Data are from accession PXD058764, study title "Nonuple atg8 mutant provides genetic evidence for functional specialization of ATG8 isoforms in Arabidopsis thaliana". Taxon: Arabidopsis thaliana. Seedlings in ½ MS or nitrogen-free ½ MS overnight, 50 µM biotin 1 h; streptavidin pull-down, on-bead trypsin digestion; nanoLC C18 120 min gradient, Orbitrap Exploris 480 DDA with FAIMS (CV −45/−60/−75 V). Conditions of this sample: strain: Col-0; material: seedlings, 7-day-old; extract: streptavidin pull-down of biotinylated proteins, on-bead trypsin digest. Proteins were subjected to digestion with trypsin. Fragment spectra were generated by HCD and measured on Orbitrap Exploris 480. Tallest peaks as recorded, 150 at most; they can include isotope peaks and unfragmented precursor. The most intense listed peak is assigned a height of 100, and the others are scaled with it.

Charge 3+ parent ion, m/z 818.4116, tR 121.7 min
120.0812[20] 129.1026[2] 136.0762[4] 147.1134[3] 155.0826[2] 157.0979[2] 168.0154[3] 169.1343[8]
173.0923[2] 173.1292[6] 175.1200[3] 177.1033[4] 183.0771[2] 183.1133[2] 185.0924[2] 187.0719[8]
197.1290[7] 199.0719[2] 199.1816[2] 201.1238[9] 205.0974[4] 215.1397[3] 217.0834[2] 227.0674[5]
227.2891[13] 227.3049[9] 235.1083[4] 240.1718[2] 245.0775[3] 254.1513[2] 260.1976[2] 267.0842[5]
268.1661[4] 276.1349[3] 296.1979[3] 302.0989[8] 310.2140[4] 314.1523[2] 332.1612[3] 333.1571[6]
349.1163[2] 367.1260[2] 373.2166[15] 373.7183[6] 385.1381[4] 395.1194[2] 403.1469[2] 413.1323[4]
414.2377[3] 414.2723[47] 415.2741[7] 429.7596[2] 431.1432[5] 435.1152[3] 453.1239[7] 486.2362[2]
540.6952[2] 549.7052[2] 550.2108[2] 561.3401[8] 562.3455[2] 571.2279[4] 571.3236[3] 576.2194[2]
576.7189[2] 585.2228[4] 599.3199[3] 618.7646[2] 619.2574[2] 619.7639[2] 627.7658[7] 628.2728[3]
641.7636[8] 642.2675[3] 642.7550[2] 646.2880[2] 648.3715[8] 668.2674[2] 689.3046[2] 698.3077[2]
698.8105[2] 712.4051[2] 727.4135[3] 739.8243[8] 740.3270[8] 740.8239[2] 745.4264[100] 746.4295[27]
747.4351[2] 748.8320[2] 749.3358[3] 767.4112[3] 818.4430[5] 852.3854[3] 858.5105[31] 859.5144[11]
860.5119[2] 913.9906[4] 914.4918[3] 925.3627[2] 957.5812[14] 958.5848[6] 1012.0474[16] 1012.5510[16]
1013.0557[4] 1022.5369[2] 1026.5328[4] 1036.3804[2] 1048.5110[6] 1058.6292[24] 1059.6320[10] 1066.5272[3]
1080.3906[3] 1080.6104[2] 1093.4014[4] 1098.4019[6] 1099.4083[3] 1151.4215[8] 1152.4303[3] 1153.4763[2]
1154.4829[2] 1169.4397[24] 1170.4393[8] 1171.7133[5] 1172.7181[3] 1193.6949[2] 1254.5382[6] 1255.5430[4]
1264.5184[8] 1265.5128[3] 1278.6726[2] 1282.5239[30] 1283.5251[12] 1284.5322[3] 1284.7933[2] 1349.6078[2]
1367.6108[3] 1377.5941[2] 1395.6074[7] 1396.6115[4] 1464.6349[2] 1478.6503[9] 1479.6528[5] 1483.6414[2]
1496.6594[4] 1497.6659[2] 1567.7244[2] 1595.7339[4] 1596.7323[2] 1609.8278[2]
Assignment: EDGEPVGYNDALITVLPSFPGIK, carrying a sodium ion in place of a proton (+21.982 Da) at an undetermined site, strong, 90%
Neutral mass: 2452.213 Da
Annotated peaks: 120.0812 -> F immonium, 129.1026 -> y1-18, 136.0762 -> Y immonium, 147.1134 -> y1, 155.0826 -> int PG, 157.0979 -> int VG, 169.1343 -> int PV-28, 173.1292 -> int TV-28, 183.1133 -> int TV-18, 185.0924 -> int PS, 187.0719 -> int GE, 197.1290 -> int PV, 201.1238 -> int TV, 215.1397 -> int IT, 217.0834 -> a2, 227.0674 -> b2-18, 235.1083 -> int SF, 245.0775 -> b2, 254.1513 -> int PVG, 260.1976 -> y2, 268.1661 -> int PGI, 302.0989 -> b3, 310.2140 -> int VLP, 314.1523 -> int PSF-18, 332.1612 -> int PSF, 373.2166 -> y7^2, 373.7183 -> y7^2+i, 403.1469 -> a4, 413.1323 -> b4-18, 414.2723 -> y4, 415.2741 -> y4+i, 429.7596 -> y8^2, 431.1432 -> b4, 486.2362 -> int PSFPG, 561.3401 -> y5, 562.3455 -> y5+i, 599.3199 -> int PSFPGI, 648.3715 -> y6, 668.2674 -> int PVGYND(na), 727.4135 -> y7-18, 745.4264 -> y7, 746.4295 -> y7+i, 747.4351 -> y7+2i, 858.5105 -> y8, 859.5144 -> y8+i, 860.5119 -> y8+2i, 913.9906 -> y17^2, 914.4918 -> y17^2+i, 957.5812 -> y9, 958.5848 -> y9+i, 1012.0474 -> y19^2, 1012.5510 -> y19^2+i, 1013.0557 -> y19^2+2i, 1058.6292 -> y10, 1059.6320 -> y10+i, 1080.3906 -> b10-18, 1098.4019 -> b10, 1099.4083 -> b10+i, 1151.4215 -> b11-18, 1152.4303 -> b11-18+i, 1169.4397 -> b11, 1170.4393 -> b11+i, 1171.7133 -> y11, 1172.7181 -> y11+i, 1264.5184 -> b12-18, 1265.5128 -> b12-18+i, 1282.5239 -> b12, 1283.5251 -> b12+i, 1284.5322 -> b12+2i, 1284.7933 -> y12, 1367.6108 -> a13, 1377.5941 -> b13-18, 1395.6074 -> b13, 1396.6115 -> b13+i, 1478.6503 -> b14-18, 1479.6528 -> b14-18+i, 1496.6594 -> b14, 1497.6659 -> b14+i, 1567.7244 -> a15, 1595.7339 -> b15, 1596.7323 -> b15+i